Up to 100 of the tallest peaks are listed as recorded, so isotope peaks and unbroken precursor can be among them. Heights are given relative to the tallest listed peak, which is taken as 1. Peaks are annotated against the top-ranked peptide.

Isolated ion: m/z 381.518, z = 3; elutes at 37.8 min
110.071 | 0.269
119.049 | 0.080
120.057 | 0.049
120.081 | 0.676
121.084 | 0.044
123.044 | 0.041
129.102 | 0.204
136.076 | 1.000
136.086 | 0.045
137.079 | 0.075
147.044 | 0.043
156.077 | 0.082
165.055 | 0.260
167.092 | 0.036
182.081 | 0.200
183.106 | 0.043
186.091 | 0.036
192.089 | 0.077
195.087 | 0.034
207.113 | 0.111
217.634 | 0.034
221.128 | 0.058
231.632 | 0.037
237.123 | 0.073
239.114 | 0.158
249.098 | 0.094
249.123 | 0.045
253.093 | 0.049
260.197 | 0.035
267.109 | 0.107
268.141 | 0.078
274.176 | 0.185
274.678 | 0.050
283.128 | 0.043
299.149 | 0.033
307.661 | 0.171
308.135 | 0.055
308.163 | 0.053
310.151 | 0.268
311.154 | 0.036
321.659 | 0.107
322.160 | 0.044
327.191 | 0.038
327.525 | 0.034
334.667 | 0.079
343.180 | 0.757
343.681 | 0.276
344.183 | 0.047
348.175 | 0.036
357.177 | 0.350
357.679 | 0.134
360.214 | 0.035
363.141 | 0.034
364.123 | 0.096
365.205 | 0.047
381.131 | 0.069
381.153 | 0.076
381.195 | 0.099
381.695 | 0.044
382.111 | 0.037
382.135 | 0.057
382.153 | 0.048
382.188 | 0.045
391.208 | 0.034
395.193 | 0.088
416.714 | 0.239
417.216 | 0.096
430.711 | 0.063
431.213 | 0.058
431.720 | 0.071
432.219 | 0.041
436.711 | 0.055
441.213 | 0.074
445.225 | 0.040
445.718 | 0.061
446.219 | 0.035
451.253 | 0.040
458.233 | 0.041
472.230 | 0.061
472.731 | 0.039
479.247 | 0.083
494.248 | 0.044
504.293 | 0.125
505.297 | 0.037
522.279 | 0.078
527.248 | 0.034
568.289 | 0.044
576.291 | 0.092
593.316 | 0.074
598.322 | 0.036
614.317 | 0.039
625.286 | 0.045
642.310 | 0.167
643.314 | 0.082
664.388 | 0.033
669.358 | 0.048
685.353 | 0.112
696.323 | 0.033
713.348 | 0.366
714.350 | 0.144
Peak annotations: 110.071 immonium H; 120.081 immonium F; 121.084 immonium F 13C; 136.076 immonium Y; 137.079 immonium Y 13C; 182.081 y1; 207.113 a2; 283.128 y2; 348.175 b6-H2O^2; 357.177 b6^2; 357.679 b6^2 13C; 391.208 b3; 430.711 b7^2; 431.213 b7^2 13C; 445.718 y7-H2O^2; 446.219 y7-H2O^2 13C; 472.230 b8-H2O^2; 472.731 b8-H2O^2 13C; 479.247 internal RQGH; 527.248 y8-H2O^2; 576.291 b5; 685.353 a6; 696.323 b6-NH3; 713.348 b6; 714.350 b6 13C
Call: AYRQGHFTY
Match probability: 99%
PTMs: none
Molecular formula: C53H71N15O14
Calculated mass: 1141.5305 Da
Cleavages seen: 5 of 8
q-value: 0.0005
Source protein: Structural maintenance of chromosomes protein 6 (SMC6, Q96SB8)
Observed mass: 1141.532 Da

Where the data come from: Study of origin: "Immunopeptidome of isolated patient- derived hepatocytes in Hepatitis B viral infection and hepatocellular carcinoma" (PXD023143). Sample source (organism): Homo sapiens. Sample details: extract: HLA-I bound peptides (immunoprecipitation). Note that the peptides were measured with no protease digestion. Instrument used: Orbitrap Fusion Lumos. Fragmentation used: HCD.